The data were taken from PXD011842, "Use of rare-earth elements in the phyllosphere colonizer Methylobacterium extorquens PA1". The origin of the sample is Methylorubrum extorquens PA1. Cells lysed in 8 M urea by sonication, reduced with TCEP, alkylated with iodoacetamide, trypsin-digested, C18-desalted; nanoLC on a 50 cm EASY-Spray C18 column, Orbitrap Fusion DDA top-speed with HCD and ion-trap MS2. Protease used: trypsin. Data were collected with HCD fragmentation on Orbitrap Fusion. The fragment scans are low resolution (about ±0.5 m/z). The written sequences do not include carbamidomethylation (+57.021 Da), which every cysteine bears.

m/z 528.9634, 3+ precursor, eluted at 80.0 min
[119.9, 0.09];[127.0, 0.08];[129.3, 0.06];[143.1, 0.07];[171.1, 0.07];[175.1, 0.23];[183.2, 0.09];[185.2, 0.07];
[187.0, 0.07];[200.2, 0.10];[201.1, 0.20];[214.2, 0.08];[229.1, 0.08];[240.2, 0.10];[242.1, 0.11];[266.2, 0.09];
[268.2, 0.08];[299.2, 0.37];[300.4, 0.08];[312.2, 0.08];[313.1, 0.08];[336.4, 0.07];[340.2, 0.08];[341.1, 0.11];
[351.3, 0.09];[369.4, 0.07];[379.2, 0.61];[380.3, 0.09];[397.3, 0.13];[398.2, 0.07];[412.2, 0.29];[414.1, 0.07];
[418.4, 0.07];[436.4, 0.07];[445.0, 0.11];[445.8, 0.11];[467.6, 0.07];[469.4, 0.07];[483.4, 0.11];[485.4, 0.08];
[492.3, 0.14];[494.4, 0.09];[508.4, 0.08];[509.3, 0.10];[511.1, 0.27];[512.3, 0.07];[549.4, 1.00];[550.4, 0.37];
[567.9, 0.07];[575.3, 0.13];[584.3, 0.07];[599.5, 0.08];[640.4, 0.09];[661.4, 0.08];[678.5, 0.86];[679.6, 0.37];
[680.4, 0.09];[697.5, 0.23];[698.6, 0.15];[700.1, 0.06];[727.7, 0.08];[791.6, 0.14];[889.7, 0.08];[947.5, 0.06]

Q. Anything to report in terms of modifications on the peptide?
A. Modifications to report: none.

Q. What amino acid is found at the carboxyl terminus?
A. That is arginine (R).

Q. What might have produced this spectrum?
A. VAQIVEGPIEGLGFR
Confidence: high, 99%

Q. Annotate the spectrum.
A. 175.1 y1; 379.2 y3; 492.3 y4; 549.4 y5; 678.5 y6; 791.6 y7; 445.0 y8^2; 171.1 b2; 299.2 b3; 412.2 b4; 640.4 b6; 697.5 b7; 661.4 y6-NH3; 494.4 b5-NH3; 143.1 a2; 483.4 a5; 119.9 imm. F; 380.3 y3 13C; 550.4 y5 13C; 679.6 y6 13C

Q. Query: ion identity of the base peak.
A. The peak at m/z 549.4 comes from y5, that is, the last 5 residues (GLGFR), charge 1+.

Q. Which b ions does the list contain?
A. b2, b3, b4, b6 and b7.